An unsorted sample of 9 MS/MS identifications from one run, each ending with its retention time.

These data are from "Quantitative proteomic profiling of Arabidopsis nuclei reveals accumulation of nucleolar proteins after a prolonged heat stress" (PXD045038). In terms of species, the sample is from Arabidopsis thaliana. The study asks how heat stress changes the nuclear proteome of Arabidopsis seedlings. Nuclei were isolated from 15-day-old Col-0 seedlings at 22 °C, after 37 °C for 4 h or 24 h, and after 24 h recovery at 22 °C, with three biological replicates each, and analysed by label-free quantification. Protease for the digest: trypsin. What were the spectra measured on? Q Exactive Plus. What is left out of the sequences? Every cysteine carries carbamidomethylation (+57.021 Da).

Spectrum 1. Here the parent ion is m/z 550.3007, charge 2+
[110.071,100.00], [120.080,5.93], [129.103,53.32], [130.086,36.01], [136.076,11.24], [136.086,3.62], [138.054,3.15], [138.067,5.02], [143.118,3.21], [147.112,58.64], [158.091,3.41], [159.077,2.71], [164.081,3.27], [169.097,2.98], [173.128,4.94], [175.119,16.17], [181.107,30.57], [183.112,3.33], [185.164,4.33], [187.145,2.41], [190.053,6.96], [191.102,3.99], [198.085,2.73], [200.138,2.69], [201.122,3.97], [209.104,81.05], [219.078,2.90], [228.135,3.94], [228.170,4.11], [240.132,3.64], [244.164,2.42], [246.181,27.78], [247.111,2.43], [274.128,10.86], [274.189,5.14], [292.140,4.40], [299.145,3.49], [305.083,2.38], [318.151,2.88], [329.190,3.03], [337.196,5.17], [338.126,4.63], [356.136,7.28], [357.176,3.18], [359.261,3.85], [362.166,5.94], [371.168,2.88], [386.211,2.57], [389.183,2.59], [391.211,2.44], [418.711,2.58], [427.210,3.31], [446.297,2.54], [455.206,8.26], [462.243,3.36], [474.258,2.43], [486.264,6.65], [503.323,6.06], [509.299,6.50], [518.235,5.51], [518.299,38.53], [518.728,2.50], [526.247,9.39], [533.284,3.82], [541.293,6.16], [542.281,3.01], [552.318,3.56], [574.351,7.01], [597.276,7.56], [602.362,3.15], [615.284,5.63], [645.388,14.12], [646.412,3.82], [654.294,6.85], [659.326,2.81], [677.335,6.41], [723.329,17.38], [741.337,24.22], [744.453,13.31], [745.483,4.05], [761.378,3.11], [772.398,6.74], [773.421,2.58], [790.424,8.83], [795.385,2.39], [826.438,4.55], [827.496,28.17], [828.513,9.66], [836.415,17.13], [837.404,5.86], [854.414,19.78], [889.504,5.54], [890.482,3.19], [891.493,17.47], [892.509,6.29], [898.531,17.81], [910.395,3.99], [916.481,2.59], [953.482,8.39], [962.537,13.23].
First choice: HAM[Oxidation]VAAGSLVK
Assignment confidence: confident, 99%
Assignments:
imm H	110.071
y1-H2O	129.103
y1-NH3	130.086
y1	147.112
internal SL-CO	173.128
a2	181.107
internal SL-H2O	183.112
internal SL	201.122
b2	209.104
internal AM[Oxidation]	219.078
y2-H2O	228.170
y2	246.181
internal M[Oxidation]V	247.111
b3-CH4SO	292.140
b6(2+)	299.145
b3-H2O	338.126
b3	356.136
y3	359.261
b8-H2O(2+)	362.166
b8(2+)	371.168
internal AM[Oxidation]VA	389.183
b9-H2O(2+)	418.711
a4	427.210
y4	446.297
b4	455.206
b5-CH4SO	462.243
y5	503.323
precursor-CH4SO(2+)	518.299
b5	526.247
b6-CH4SO	533.284
precursor-H2O(2+)	541.293
y6	574.351
b6	597.276
y7	645.388
b7	654.294
b8-CH4SO	677.335
b8-H2O	723.329
b8	741.337
y8	744.453
y9-CH4SO	827.496
b9-H2O	836.415
b9	854.414
y9	891.493
y10-CH4SO	898.531
b10	953.482
y10	962.537
Eluted at 14.3 min

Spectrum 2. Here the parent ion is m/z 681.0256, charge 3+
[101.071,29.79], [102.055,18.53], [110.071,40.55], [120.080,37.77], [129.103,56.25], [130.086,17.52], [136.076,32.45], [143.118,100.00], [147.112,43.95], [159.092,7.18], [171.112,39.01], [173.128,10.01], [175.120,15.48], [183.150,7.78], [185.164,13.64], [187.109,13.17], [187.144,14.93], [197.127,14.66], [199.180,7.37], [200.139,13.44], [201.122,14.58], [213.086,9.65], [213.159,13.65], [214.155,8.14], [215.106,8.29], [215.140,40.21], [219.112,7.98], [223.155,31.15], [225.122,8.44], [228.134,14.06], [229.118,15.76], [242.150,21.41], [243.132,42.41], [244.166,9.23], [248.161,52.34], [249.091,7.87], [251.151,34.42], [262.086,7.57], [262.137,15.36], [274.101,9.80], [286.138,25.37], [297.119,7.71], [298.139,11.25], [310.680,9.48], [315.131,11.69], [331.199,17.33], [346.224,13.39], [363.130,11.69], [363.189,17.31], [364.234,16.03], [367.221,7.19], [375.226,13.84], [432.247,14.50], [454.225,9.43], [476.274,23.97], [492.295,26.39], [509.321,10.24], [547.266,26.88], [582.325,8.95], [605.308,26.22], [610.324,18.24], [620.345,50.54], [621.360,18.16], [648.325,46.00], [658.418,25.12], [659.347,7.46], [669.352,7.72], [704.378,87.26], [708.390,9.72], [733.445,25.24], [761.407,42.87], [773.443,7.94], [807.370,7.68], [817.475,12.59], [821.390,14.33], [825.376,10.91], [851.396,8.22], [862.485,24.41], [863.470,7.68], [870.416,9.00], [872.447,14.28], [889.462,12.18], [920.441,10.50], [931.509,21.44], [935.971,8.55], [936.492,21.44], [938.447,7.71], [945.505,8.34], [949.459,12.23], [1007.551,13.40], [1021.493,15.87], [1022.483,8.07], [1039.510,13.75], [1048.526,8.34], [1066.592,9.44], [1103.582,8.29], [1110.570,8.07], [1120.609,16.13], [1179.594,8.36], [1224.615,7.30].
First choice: HILQQLETM[Oxidation]NIVELDTK
Assignment confidence: confident, 99%
Assignments:
imm Q	101.071
imm E	102.055
imm H	110.071
y1-H2O	129.103
y1-NH3	130.086
y1	147.112
a2	223.155
y2	248.161
b2	251.151
b5(2+)	310.680
b3-H2O	346.224
y3	363.189
b3	364.234
b6(2+)	367.221
y4	476.274
b4	492.295
b9-NH3(2+)	547.266
y5	605.308
b5	620.345
b11(2+)	669.352
y6	704.378
b6	733.445
y7	817.475
b7	862.485
y8	931.509
b8-H2O	945.505
b9	1110.570
y10	1179.594
b10	1224.615
Eluted at 41.6 min

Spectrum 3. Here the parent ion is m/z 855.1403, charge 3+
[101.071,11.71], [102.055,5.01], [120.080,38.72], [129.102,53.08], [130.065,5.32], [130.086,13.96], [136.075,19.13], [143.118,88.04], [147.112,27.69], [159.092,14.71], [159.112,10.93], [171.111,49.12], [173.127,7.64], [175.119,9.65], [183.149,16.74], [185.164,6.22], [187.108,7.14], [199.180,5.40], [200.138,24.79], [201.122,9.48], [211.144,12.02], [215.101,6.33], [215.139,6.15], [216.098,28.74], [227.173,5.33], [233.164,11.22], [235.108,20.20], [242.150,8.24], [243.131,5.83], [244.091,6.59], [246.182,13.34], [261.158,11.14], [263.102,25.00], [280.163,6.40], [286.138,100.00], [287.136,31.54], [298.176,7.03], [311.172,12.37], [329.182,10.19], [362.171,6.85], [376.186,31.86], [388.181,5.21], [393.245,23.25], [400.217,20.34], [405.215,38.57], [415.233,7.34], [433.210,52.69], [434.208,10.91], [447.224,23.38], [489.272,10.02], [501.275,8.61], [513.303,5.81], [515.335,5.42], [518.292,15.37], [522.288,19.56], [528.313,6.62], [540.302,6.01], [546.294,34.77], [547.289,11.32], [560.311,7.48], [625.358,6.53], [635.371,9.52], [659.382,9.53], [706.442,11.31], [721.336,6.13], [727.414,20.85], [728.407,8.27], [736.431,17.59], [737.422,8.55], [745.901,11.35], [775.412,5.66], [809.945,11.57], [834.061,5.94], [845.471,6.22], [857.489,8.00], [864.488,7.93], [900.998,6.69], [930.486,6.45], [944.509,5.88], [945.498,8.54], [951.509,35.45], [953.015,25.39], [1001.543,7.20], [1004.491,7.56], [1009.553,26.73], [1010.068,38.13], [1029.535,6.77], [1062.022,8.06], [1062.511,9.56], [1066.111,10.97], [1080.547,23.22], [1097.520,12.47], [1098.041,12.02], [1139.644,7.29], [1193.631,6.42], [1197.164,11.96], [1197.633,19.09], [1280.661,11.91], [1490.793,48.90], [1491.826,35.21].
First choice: AVDFIISQAKPLSLESQTIEFVK
Assignment confidence: confident, 99%
Assignments:
imm Q	101.071
imm E	102.055
imm F	120.080
y1-H2O	129.102
y1-NH3	130.086
a2	143.118
y1	147.112
b2	171.111
internal IS-CO	173.127
internal PL-CO	183.149
internal VD-CO	187.108
internal II-CO	199.180
internal AK	200.138
internal IS	201.122
internal PL	211.144
internal VD	215.101
internal TI	215.139
internal SQ	216.098
internal II	227.173
internal FI-CO	233.164
internal DF-CO	235.108
internal LE	243.131
y2	246.182
internal FI	261.158
internal DF	263.102
internal PLS-H2O	280.163
b3	286.138
internal PLS	298.176
internal ISQ-H2O	311.172
internal ISQ	329.182
internal VDF	362.171
internal DFI	376.186
y3	393.245
internal ISQA	400.217
b4	433.210
a5	518.292
y4	522.288
internal PLSLE	540.302
b5	546.294
y5	635.371
b6	659.382
b7-H2O	728.407
y6	736.431
y13(2+)	745.901
y14(2+)	809.945
y15(2+)	845.471
y7	864.488
y16-NH3(2+)	900.998
y17-NH3(2+)	944.509
b9	945.498
y8	951.509
y17(2+)	953.015
y18(2+)	1009.553
y19(2+)	1066.111
y9	1080.547
y20(2+)	1139.644
y10	1193.631
y21(2+)	1197.164
y11	1280.661
y13	1490.793
Eluted at 57.4 min

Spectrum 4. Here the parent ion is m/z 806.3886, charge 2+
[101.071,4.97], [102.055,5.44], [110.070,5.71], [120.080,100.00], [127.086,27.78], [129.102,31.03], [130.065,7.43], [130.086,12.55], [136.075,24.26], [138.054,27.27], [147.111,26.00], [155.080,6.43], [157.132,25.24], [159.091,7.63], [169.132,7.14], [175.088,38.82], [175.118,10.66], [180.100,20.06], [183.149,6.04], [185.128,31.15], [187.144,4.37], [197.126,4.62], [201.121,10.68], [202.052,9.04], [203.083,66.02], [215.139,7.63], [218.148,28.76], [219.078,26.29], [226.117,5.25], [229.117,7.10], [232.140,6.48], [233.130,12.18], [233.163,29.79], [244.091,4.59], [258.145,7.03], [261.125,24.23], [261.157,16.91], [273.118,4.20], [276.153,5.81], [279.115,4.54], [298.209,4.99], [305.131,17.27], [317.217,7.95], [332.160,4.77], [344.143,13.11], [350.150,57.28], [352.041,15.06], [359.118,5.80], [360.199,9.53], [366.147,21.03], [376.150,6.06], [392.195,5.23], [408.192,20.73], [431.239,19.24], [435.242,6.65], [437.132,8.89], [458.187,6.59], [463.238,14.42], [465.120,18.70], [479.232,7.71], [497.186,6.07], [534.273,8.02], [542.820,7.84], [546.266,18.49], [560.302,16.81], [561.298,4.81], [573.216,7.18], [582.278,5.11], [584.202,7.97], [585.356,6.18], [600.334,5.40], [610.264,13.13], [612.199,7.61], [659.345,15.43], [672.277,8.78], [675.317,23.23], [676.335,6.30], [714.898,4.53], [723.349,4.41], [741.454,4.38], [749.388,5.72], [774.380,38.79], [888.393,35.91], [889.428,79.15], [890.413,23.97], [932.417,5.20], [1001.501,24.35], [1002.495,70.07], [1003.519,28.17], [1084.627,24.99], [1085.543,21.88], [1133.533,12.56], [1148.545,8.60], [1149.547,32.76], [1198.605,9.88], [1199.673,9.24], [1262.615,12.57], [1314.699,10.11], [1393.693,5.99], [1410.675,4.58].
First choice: AMFLM[Oxidation]IDVDENVAK
Assignment confidence: fairly confident, 85%
Other possibilities: AM[Oxidation]FLMIDVDENVAK [doubtful, 10%]
Assignments (top candidate):
imm E	102.055
imm F	120.080
y1-H2O	129.102
y1-NH3	130.086
y1	147.111
a2	175.088
y2-NH3	201.121
b2	203.083
y2	218.148
y3	317.217
internal VDE	344.143
b3	350.150
internal DEN	359.118
internal M[Oxidation]ID	376.150
internal MFL	392.195
internal FLM[Oxidation]	408.192
a4	435.242
internal VDEN	458.187
b4	463.238
b5-CH4SO	546.266
y5	560.302
b5	610.264
y6	675.317
b6	723.349
y7	774.380
y8	889.428
y9	1002.495
y10-CH4SO	1085.543
y10	1149.547
y11	1262.615
Likely interfering peptide: ALLDDPVFRPLVEK, 2+, precursor 806.46. Ions: b2 185.128, y2 276.153, b3 298.209, y5 585.356, y6 741.454, y10 1199.673, y11 1314.699
Eluted at 47.8 min

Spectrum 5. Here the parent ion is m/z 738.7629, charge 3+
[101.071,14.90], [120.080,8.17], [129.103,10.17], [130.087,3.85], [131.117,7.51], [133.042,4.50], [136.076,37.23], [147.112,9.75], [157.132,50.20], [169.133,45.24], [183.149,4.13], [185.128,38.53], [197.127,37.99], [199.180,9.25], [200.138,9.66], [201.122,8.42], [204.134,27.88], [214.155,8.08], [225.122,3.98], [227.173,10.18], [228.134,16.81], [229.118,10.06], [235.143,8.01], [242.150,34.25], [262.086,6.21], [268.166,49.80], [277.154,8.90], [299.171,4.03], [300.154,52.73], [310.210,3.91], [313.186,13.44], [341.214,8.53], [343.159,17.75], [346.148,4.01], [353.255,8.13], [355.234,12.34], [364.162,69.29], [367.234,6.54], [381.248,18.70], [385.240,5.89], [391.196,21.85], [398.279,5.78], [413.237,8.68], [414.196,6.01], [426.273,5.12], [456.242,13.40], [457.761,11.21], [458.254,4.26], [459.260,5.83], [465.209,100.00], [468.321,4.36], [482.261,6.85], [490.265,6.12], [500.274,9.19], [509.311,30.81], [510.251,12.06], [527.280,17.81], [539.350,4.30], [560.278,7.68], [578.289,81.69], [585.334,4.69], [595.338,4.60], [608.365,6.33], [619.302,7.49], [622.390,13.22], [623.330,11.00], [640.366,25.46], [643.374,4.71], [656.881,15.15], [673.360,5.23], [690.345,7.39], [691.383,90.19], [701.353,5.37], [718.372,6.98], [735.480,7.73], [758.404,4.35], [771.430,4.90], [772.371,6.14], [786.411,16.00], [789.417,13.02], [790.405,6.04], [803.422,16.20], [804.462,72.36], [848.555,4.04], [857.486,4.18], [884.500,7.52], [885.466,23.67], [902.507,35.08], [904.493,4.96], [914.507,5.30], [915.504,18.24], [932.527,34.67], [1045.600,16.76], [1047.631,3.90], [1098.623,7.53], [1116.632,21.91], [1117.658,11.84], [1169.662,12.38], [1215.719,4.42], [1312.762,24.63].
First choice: ALDLNLYVPVALQLLLTCGK
Assignment confidence: confident, 99%
Assignments:
imm Q	101.071
y1-H2O	129.103
y1-NH3	130.087
imm C(cam)	133.042
imm Y	136.076
y1	147.112
a2	157.132
internal VP-CO	169.133
b2	185.128
internal VP	197.127
internal LL-CO	199.180
internal LN-CO	200.138
internal LD-CO	201.122
y2	204.134
internal LQ-CO	214.155
internal LL	227.173
internal LN	228.134
internal LD	229.118
internal LQ	242.150
internal TC	262.086
internal PVA	268.166
internal LY	277.154
b3	300.154
internal ALQ	313.186
internal DLN	343.159
internal LQL	355.234
y3	364.162
internal VPVA	367.234
internal PVAL	381.248
a4	385.240
internal NLY	391.196
b4	413.237
internal ALQL	426.273
internal LDLN	456.242
y8-H2O(2+)	457.761
y8-NH3(2+)	458.254
internal YVPV	459.260
y4	465.209
internal NLYV	490.265
b5-NH3	510.251
b5	527.280
y5-H2O	560.278
y5	578.289
y11(2+)	608.365
internal PVALQL	622.390
b6-NH3	623.330
b6	640.366
y12(2+)	656.881
y6-H2O	673.360
y6	691.383
b7-NH3	786.411
b7	803.422
y7	804.462
b8-H2O	884.500
b8-NH3	885.466
b8	902.507
y8-H2O	914.507
y8-NH3	915.504
y8	932.527
y9	1045.600
b10	1098.623
y10	1116.632
b11	1169.662
y11	1215.719
y12	1312.762
Eluted at 85.9 min

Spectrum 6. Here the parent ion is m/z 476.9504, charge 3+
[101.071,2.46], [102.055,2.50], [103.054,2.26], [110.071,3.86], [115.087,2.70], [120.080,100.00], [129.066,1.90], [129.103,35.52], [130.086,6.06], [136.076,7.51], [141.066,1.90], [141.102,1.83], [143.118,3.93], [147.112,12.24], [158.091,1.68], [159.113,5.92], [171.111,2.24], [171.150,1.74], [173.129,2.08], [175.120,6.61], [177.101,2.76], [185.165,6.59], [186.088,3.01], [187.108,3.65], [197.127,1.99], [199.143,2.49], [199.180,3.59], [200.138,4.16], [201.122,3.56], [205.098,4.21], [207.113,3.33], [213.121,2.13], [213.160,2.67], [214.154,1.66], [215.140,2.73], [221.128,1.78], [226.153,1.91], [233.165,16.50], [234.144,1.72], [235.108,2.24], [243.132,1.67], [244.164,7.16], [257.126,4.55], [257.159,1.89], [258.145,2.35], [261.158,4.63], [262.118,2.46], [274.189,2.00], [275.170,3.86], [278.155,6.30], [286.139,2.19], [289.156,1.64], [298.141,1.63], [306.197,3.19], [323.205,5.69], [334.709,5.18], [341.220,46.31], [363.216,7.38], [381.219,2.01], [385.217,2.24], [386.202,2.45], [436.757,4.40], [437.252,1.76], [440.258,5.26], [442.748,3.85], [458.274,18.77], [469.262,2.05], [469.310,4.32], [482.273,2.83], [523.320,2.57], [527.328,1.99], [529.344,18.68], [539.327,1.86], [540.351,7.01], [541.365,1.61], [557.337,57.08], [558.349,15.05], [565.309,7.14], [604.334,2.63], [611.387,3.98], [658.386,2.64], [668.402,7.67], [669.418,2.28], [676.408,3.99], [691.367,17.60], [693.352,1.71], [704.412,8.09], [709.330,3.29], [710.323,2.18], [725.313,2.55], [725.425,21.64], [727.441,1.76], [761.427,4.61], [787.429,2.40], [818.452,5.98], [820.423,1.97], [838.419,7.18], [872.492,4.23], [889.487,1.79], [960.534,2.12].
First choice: RLTSVFGGAAKPPK
Assignment confidence: confident, 99%
Assignments:
internal GA-CO	101.071
imm F	120.080
internal GA	129.066
y1-H2O	129.103
y1-NH3	130.086
y1	147.112
internal SV-CO	159.113
y3(2+)	171.111
internal FG-CO	177.101
internal GGA	186.088
internal SV	187.108
internal LT-H2O	197.127
internal AK	200.138
internal FG	205.098
internal LT	215.140
b4-NH3(2+)	221.128
y2-H2O	226.153
y2	244.164
internal GGAA	257.126
internal FGG	262.118
y6(2+)	306.197
y3-H2O	323.205
y7(2+)	334.709
y3	341.220
y8(2+)	363.216
b7(2+)	381.219
y9(2+)	436.757
b4-H2O	440.258
b4	458.274
y4	469.310
y5-NH3	523.320
a5	529.344
b5-H2O	539.327
y5	540.351
b5	557.337
y6	611.387
y7	668.402
b6	704.412
y8	725.425
b7	761.427
b8	818.452
y9	872.492
b9	889.487
b10	960.534
Eluted at 18.9 min

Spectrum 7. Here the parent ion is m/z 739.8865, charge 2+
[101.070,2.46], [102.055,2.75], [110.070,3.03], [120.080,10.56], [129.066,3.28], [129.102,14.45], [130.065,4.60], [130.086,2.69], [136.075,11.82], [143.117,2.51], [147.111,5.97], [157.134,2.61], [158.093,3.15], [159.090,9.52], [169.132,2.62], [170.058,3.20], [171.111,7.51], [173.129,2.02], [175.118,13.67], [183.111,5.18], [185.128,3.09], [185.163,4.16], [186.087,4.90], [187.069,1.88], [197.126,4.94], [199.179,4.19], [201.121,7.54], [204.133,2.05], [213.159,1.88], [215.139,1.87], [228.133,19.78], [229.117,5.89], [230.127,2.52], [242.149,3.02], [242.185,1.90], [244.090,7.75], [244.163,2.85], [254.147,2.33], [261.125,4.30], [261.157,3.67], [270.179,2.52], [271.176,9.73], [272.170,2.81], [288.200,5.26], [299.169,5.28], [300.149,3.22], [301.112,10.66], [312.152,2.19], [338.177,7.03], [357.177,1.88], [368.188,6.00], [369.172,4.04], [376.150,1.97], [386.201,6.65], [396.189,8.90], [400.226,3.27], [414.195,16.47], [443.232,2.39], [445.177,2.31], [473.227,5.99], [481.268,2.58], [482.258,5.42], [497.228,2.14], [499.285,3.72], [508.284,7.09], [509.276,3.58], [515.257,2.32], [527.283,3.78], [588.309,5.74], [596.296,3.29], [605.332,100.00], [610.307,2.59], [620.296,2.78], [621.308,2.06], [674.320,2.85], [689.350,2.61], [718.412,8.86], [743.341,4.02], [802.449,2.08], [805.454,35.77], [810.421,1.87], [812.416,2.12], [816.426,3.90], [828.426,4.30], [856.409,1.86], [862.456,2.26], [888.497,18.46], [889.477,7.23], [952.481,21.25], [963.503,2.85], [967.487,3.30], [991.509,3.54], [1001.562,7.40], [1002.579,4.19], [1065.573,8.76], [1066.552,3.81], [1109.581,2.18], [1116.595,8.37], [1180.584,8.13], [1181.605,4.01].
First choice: LGGADLM[Oxidation]SIPGLYR
Assignment confidence: confident, 99%
Assignments:
internal GA-CO	101.070
internal GA	129.066
imm Y	136.075
a2	143.117
y1-NH3	158.093
b2	171.111
internal SI-CO	173.129
y1	175.118
internal SI-H2O	183.111
internal GGA	186.087
internal AD	187.069
internal SI	201.121
b3	228.133
internal DL	229.117
internal GAD	244.090
internal LM[Oxidation]	261.125
a4	271.176
b4	299.169
internal GGAD	301.112
y2	338.177
internal GADL	357.177
internal DLM[Oxidation]	376.150
a5	386.201
b5-H2O	396.189
b5	414.195
a6	499.285
y4	508.284
b6-H2O	509.276
b6	527.283
y5-NH3	588.309
y5	605.332
b7	674.320
y6	718.412
b8-H2O	743.341
y7	805.454
b9-H2O	856.409
y8	952.481
y9	1065.573
y10-CH4SO	1116.595
y10	1180.584
Eluted at 42.4 min

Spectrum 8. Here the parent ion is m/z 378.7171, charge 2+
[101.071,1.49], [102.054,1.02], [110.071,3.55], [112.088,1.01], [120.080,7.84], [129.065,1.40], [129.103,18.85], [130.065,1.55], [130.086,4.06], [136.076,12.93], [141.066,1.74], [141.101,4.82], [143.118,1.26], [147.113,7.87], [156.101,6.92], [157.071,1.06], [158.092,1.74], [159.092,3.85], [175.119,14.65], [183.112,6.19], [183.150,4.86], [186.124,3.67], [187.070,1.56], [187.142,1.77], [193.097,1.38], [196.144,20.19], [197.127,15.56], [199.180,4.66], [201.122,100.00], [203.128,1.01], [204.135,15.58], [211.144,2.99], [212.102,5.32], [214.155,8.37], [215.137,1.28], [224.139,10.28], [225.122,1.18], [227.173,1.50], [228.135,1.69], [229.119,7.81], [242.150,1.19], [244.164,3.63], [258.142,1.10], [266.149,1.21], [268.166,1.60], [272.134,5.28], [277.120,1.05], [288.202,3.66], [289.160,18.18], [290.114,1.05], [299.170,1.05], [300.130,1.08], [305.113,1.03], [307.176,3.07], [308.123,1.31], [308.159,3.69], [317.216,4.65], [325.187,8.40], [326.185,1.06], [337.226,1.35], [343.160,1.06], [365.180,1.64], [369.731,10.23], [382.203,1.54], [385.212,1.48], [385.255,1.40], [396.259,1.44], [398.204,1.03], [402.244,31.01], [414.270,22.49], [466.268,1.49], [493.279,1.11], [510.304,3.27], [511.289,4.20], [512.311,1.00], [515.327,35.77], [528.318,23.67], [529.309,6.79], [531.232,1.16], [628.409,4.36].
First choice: DINPLGK
Assignment confidence: fairly confident, 95%
Assignments:
y1-H2O	129.103
y1-NH3	130.086
y1	147.113
y2-H2O	186.124
a2	201.122
y2	204.135
b2	229.119
internal PLG	268.166
y3	317.216
internal INP	325.187
b3	343.160
y4-H2O	396.259
y4	414.270
y5-NH3	511.289
y5	528.318
Eluted at 20.3 min

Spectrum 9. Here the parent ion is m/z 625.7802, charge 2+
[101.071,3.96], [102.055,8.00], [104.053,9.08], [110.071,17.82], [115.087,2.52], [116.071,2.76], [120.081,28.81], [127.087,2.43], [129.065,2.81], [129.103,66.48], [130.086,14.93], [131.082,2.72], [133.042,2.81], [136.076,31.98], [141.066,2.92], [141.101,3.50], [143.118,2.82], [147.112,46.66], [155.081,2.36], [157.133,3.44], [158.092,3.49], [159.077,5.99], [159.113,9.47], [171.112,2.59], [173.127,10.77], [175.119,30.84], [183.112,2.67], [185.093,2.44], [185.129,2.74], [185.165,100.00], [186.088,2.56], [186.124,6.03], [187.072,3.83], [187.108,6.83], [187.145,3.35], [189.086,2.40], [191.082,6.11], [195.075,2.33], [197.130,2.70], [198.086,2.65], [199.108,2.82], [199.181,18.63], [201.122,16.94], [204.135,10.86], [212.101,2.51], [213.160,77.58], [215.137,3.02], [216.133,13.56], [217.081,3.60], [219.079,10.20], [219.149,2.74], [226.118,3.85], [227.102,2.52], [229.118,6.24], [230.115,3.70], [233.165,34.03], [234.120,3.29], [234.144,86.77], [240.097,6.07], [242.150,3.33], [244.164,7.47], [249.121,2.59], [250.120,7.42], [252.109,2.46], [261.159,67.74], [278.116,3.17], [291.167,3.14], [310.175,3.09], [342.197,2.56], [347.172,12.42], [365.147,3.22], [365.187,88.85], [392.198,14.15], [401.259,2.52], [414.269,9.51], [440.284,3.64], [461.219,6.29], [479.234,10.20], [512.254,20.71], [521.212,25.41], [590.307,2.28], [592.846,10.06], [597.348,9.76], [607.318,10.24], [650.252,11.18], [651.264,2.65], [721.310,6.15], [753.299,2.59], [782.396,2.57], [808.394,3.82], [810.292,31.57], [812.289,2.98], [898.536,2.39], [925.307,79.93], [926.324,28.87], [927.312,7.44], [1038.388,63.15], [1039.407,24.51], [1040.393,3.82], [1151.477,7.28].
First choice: VLIDCEGCER
Assignment confidence: confident, 99%
Assignments:
imm E	102.055
imm C(cam)	133.042
y1-NH3	158.092
y1	175.119
a2	185.165
b2	213.160
y4	521.212
y5	650.252
y6	810.292
y7	925.307
y8	1038.388
y9	1151.477
Eluted at 17.3 min